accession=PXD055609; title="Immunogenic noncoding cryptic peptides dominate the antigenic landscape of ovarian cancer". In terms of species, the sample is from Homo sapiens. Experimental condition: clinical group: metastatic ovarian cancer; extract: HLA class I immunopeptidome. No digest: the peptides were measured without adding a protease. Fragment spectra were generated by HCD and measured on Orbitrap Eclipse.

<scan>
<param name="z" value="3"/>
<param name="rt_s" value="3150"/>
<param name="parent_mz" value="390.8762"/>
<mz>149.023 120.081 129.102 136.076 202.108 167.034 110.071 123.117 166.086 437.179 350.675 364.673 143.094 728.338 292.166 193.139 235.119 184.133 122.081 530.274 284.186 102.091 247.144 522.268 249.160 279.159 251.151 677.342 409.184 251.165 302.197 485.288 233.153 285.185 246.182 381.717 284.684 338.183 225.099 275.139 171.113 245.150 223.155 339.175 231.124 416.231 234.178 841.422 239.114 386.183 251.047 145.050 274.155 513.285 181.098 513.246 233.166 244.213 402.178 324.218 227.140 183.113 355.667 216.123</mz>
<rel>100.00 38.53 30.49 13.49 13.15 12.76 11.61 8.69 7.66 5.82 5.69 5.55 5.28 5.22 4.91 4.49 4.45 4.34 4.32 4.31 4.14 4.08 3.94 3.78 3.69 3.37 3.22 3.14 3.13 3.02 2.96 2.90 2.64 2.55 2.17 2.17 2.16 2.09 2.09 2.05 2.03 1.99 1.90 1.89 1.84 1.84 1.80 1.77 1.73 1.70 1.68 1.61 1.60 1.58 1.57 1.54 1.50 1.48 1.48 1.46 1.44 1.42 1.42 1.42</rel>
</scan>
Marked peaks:
m/z 110.07: imm(H)
m/z 136.08: imm(Y)
m/z 233.15: y2
m/z 274.16: b2-H2O
m/z 275.14: b2-NH3
m/z 292.17: b2
m/z 355.67: b6-H2O(2+)
m/z 364.67: b6(2+)
m/z 728.34: b6
m/z 841.42: b7
Suggested sequence: KYPDSHLPTL
Estimated probability: 90%
Modifications: none
Chemical formula: C54H83N13O16
Theoretical neutral mass: 1169.6081 Da
Precursor mass error: -1.1 ppm
Matched intensity: 13%
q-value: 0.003
Protein match: Sickle tail protein homolog (KIAA1217, Q5T5P2)
Precursor neutral mass: 1169.607 Da